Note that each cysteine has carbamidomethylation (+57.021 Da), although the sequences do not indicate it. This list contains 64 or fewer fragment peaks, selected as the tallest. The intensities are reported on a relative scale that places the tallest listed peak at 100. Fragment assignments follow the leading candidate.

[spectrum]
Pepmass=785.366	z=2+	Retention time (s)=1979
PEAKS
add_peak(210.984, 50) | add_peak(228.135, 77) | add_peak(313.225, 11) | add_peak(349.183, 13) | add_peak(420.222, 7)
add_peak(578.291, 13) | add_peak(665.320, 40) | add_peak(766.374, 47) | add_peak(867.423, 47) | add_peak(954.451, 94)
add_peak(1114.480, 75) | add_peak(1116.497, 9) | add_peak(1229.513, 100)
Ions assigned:
* 349.183 = y3
* 420.222 = y4
* 578.291 = y6
* 665.320 = y7
* 766.374 = y8
* 867.423 = y9
* 954.451 = y10
* 1114.480 = y11
* 1229.513 = y12
* 228.135 = b3
ID: GGLLDCSTTSSAASSR
Estimated confidence: 99%
Bond coverage: 10 of 15; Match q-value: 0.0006; Organism: Brucella abortus; Order taken from the database: G1-L3, S11-A12, S14-R16

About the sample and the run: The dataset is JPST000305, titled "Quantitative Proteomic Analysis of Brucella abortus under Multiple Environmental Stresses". The specimen is from Brucella abortus. Conditions of this sample: strain: 104-M; material: cells. Digested with trypsin. Acquisition was done on Q Exactive.